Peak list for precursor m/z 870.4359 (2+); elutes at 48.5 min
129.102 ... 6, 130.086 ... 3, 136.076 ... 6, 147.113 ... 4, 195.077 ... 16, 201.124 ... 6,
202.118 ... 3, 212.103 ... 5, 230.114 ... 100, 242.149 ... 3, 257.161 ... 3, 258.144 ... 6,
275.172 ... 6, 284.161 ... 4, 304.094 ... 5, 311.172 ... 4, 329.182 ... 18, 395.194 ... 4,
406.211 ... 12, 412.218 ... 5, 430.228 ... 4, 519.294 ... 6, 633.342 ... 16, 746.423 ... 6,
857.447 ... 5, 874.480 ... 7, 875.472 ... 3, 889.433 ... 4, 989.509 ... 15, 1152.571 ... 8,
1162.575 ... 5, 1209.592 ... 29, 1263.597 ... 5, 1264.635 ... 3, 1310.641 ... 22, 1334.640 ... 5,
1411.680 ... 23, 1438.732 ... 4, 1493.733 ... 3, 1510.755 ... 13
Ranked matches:
- TQVTTGYDQINLMQK (99%)
Molecular formula: C74H122N20O26S; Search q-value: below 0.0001; Neutral mass: 1738.857 Da
Fragment annotation: 129.102 [y1-H2O]; 130.086 [y1-NH3]; 136.076 [imm. Y]; 147.113 [y1]; 201.124 [internal VT]; 202.118 [a2]; 212.103 [b2-H2O]; 230.114 [b2]; 242.149 [internal QI]; 257.161 [y2-H2O]; 258.144 [y2-NH3]; 275.172 [y2]; 311.172 [b3-H2O]; 329.182 [b3]; 406.211 [y3]; 412.218 [b4-H2O]; 430.228 [b4]; 519.294 [y4]; 633.342 [y5]; 746.423 [y6]; 857.447 [y7-NH3]; 874.480 [y7]; 989.509 [y8]; 1152.571 [y9]; 1209.592 [y10]; 1310.641 [y11]; 1411.680 [y12]; 1493.733 [y13-NH3]; 1510.755 [y13]

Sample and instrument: Sample source (organism): Maribacter sp. MAR_2009_72. Sample details: strain: MAR_2009_72 (DSM 29384); material: cells; medium: HaHa_100V with 0.3 g/L casamino acids; treatment: galactose; dose: 2 g/L; time: harvest at OD600 0.25. Protease used: trypsin. Spectra from Q Exactive HF, fragmentation method HCD.